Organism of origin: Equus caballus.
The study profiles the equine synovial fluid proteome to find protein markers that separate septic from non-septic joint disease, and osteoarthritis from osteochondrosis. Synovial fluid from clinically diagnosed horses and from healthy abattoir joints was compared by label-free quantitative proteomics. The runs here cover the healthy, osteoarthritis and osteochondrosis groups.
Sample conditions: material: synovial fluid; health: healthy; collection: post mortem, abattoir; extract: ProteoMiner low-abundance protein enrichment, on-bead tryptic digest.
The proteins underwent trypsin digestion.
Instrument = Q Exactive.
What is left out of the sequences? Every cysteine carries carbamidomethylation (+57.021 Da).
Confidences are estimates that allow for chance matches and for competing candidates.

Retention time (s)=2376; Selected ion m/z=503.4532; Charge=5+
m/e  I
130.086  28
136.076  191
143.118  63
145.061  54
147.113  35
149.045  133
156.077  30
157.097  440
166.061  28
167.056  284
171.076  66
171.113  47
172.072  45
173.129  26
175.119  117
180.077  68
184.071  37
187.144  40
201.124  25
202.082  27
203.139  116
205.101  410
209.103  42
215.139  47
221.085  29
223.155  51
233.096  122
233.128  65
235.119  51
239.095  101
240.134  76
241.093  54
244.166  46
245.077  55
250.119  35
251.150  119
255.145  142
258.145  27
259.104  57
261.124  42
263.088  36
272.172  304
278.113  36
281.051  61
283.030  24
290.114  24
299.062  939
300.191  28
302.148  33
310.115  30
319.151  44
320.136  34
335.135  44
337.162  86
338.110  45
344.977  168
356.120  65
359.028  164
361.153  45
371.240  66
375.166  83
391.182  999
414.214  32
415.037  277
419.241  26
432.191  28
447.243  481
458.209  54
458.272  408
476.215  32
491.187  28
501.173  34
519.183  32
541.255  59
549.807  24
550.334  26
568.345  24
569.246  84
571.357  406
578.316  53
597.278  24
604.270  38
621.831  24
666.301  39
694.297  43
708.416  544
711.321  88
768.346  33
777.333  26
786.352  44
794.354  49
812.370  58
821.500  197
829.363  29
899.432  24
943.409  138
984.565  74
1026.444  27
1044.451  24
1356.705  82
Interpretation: TMQAHPYNTLGGSGNYLHLSVPR
Assignment confidence: almost certain, 99%
Modifications: none; Calculated monoisotopic mass: 2512.2281 Da; Error: +0.6 ppm; Cleavages seen: 20 of 22; Protein match: Complement C3 (C3, A0A9L0RG95); Location: 512-534; Taxon: Equus caballus
Fragment ions:
  136.076 imm Y
  175.119 y1
  184.071 int(GGS-H2O)
  202.082 int(GGS)
  205.101 a2
  233.096 b2
  241.093 int(SGN-H2O)
  255.145 y2-NH3
  259.104 int(SGN)
  272.172 y2
  300.191 int(LSV)
  335.135 int(GNY)
  337.162 int(QAH)
  361.153 b3
  371.240 y3
  375.166 int(PYN)
  414.214 int(YLH)
  432.191 b4
  458.272 y4
  476.215 int(PYNT)
  541.255 a5
  549.807 y9^2
  569.246 b5
  571.357 y5
  578.316 y10^2
  621.831 y11^2
  666.301 b6
  708.416 y6
  821.500 y7
  829.363 b7
  943.409 b8
  984.565 y8
  1026.444 b9-H2O
  1044.451 b9
  1356.705 y13